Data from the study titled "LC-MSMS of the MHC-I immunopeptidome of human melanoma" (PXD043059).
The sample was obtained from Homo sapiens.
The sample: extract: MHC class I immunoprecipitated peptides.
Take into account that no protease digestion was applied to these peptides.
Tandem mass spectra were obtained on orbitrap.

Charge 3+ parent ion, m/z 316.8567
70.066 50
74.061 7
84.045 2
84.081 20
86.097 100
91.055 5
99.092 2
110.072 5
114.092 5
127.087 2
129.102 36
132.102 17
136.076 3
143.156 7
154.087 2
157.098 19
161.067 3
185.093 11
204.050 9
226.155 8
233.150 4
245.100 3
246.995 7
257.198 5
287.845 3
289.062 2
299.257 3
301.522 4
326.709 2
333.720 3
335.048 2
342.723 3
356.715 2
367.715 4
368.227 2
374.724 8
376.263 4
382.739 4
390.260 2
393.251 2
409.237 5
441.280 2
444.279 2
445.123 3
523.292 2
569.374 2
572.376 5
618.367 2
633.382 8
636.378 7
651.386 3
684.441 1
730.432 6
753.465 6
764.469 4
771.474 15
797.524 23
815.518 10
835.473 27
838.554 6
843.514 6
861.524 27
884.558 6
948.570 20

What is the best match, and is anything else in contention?
SPKKKM[Oxidation]TL (confidence 99%)

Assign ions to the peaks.
y1 (132.102); y2 (233.150); y5 (636.378); y6 (764.469); y6++ (382.739); y7 (861.524); y7+++ (287.845); b2 (185.093); b3++ (157.098); b4 (441.280); b5 (569.374); b7++ (409.237); y1-H2O (114.092); y4-CH4SO (444.279); y5-CH4SO (572.376); y5-H2O (618.367); y7-CH4SO (797.524); y7-H2O (843.514); b7-CH4SO (753.465); internal-PK (226.155); internal-KK (257.198); internal-PKKKM[Oxidation]T (730.432); imm. P (70.066); imm. T (74.061); imm. K-NH3 (84.081); imm. L/I (86.097)